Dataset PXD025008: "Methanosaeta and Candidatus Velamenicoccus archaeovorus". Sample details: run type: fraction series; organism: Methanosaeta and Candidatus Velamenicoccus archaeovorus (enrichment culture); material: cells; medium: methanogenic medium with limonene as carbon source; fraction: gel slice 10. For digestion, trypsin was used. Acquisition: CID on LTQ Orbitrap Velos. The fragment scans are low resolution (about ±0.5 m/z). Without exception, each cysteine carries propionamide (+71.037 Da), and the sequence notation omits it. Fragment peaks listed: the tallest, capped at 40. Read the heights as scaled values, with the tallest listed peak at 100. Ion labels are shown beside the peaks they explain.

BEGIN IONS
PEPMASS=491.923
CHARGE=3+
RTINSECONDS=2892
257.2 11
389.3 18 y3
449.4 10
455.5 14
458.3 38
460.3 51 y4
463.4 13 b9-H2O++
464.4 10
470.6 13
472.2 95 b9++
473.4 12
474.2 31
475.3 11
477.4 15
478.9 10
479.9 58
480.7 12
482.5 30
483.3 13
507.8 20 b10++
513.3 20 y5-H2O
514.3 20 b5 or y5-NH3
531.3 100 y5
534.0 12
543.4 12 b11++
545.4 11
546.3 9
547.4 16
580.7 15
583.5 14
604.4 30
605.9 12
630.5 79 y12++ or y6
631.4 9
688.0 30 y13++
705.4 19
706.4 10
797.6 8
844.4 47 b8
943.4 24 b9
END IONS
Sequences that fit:
* VDADLTDNVAATIR	0.90
Monoisotopic mass: 1472.7471 Da | Intensity explained: 54% | Bonds covered: 5 of 13 | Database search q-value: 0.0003 | Measured neutral mass: 1472.747 Da | Residues the ladder does not order: D2-N8, T12-R14